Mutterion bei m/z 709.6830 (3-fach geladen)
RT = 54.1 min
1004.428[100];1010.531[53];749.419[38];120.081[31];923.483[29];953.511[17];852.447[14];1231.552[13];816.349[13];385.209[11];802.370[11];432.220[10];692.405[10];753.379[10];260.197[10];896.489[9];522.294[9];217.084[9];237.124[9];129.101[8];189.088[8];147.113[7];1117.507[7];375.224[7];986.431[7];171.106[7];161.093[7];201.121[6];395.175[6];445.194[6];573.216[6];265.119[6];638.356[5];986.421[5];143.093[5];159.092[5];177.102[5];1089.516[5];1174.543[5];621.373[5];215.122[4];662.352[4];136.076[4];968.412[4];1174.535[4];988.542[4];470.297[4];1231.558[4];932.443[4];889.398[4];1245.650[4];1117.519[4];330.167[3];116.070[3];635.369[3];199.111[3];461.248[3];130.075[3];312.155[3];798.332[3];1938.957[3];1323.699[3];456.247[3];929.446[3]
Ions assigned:
| m/z | ion |
|---|---|
| 147.113 | y1 |
| 260.197 | y2 |
| 375.224 | y3 |
| 522.294 | y4 |
| 692.405 | y6 |
| 749.419 | y7 |
| 896.489 | y8 |
| 953.511 | y9 |
| 1010.531 | y10 |
| 1938.957 | y19 |
| 189.088 | b2 |
| 432.220 | b4 |
| 802.370 | b8 |
| 889.398 | b9 |
| 1004.428 | b10 |
| 1117.507 | b11 |
| 1174.535 | b12 |
| 1231.552 | b13 |
| 129.101 | y1-H2O |
| 986.421 | b10-H2O |
| 161.093 | a2 |
| 1089.516 | a11 |
| 217.084 | int TD |
| 573.216 | int PGTDSD |
| 120.081 | immonium F |
Leading candidate: STSRPGTDSDIGGFGGLFDLK
Reliability: 99%
Elemental formula: C92H143N25O33; Calculated monoisotopic mass: 2126.0280 Da; Error: -0.4 ppm; Backbone bonds with an ion: 14 of 20; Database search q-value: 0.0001; Precursor neutral mass: 2126.027 Da; Order taken from the database: S1-T2, S3-R4, P5-D8, G16-L17

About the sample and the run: The proteins were cleaved with trypsin.